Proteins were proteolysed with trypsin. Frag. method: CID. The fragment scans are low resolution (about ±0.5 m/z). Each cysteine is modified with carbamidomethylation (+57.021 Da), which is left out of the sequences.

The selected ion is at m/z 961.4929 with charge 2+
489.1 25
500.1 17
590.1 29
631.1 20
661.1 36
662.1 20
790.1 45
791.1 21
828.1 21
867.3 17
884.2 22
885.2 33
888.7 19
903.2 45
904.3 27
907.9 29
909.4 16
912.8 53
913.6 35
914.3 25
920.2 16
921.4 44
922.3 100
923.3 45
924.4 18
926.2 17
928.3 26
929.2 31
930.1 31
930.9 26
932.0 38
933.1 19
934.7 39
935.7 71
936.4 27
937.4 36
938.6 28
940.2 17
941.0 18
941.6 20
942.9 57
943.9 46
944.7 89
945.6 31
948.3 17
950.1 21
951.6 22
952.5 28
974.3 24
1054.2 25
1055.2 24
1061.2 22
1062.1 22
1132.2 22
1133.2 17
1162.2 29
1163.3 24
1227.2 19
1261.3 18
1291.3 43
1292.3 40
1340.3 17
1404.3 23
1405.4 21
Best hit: EGLAFIETSALEATNVEK
Match confidence: 99%
Modified residues: none; Elemental formula: C84H136N20O31; Monoisotopic mass: 1920.9680 Da; Precursor error: +1.7 ppm; Matched intensity: 30%; Cleavages seen: 9 of 17; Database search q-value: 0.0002; Observed mass: 1920.971 Da; Residues the ladder does not order: E1-I6, N15-K18
Ions assigned: y4 489.1, b5-H2O 500.1, y5 590.1, b6 631.1, y6 661.1, y6+i 662.1, y7 790.1, y7+i 791.1, y8 903.2, y8+i 904.3, b9 948.3, precursor-H2O(2+) 952.5, y9 974.3, y10 1061.2, b11 1132.2, b11+i 1133.2, y11 1162.2, y11+i 1163.3, b12 1261.3, y12 1291.3, y12+i 1292.3